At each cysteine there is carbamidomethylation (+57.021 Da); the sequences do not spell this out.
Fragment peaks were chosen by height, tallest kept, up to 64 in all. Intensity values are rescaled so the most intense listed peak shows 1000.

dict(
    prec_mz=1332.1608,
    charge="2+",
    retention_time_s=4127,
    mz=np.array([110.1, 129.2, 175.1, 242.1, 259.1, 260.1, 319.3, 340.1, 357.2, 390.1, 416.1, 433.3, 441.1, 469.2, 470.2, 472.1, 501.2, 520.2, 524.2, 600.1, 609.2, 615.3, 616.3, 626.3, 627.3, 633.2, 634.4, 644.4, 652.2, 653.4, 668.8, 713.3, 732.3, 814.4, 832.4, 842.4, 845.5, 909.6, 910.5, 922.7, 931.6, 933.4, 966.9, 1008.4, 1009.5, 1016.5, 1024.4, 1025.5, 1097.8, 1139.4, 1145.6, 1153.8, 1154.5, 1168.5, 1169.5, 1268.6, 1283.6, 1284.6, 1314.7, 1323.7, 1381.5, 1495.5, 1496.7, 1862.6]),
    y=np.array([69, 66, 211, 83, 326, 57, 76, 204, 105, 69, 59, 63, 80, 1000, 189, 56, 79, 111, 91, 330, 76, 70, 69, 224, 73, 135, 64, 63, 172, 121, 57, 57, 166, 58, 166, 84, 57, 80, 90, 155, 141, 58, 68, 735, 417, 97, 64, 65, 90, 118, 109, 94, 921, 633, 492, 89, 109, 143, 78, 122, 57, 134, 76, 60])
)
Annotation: 175.1 = y1+ +R, 433.3 = y4+ +NSG, 520.2 = y5+ +S, 633.2 = y6+ +L, 732.3 = y7+ +V, 845.5 = y8+ +L, 1168.5 = y10+ +HW, 1283.6 = y11+ +D, 1097.8 = y19++, 1154.5 = y20++ +L, 242.1 = b2+ +IQ, 357.2 = b3+ +D, 470.2 = b4+ +L, 626.3 = b5+ +R, 1008.4 = b9+, 1495.5 = b13+, 416.1 = y4-NH3+, 615.3 = y6-H2O+, 1381.5 = y12-NH3+, 340.1 = b3-NH3+, 609.2 = b5-NH3+, 110.1 = immonium H, 627.3 = b5+ iso1, 1009.5 = b9+ iso1, 1169.5 = y10+ iso1, 1496.7 = b13+ iso1
Rank 1: IQDLRPVADQEDDHWLVLSNSGR
Estimated probability: 99%
Next best: none found
Modifications: none | Calculated monoisotopic mass: 2662.3099 Da | Intensity explained: 54% | Backbone bonds with an ion: 13 of 22 | Protein: Uncharacterized protein (SPN3US_0106, G5DEJ9) | Residues: 32-54 | Species: Salmonella phage | Observed mass: 2662.307 Da

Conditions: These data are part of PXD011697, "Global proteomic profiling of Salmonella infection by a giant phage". The material is from Salmonella phage SPN3US. Experimental condition: material: cells; medium: M9CA medium with glucose. Proteins were cut into peptides with trypsin. Data acquired on Orbitrap Fusion Lumos. Fragment m/z values are accurate only to about 0.5.